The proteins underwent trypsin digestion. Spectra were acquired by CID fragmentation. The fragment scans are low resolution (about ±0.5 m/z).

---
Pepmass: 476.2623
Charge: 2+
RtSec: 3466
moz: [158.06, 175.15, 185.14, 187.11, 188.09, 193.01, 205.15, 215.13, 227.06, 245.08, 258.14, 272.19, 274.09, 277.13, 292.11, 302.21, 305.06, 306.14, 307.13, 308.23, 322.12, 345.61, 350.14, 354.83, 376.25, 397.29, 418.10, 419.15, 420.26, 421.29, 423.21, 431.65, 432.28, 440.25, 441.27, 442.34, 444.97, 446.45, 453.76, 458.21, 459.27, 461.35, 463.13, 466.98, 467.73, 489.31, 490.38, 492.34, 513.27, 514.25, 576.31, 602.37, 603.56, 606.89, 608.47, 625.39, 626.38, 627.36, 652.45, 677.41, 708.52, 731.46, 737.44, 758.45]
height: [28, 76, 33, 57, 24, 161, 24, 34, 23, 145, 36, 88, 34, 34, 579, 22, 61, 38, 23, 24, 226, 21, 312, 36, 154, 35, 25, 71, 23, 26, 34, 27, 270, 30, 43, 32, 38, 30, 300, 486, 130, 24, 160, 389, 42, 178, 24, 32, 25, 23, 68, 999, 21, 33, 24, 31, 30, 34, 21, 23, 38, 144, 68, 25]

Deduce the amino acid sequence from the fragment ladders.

The precursor is at m/z 476.2623, its charge is 2+, and its neutral mass is 950.510 Da.

Beginning at water plus a proton (19.018), read the y ions from the C-terminus:
y(n) 376.25: +357.23 = residues left unassigned
y(n) 489.31: +113.06 = L/I
y(n) 602.37: +113.06 = L/I
y(n) 731.46: +129.09 = E
From the final y ion to the full peptide (MH+): 220.06 = Y with the terminal +57.02

The b ladder begins at 1.007 (a proton) and is read from the N-terminus:
b2 350.14: +349.13 = a gap that could be W + Y
b3 463.13: +112.99 = L/I
b4 576.31: +113.18 = L/I
b5 677.41: +101.10 = T
How far from the last b ion to MH+ minus water? 256.10 = perhaps K/Q + K/Q

From these steps alone: [Carbamidomethyl]-YELLT(256.10 Da). L = Leu or Ile.

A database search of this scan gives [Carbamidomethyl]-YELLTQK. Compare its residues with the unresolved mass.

QK accounts for the 256.10 gap (calc. 256.154).
Peptide mass: 950.507 Da (calculated).

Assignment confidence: 85%
Marked peaks: 193.01 = a1, 245.08 = y4^2, 258.14 = y2-NH3, 322.12 = a2, 350.14 = b2, 376.25 = y3, 463.13 = b3, 466.98 = precursor-H2O^2, 489.31 = y4, 490.38 = y4 iso1, 576.31 = b4, 602.37 = y5, 603.56 = y5 iso1, 677.41 = b5, 731.46 = y6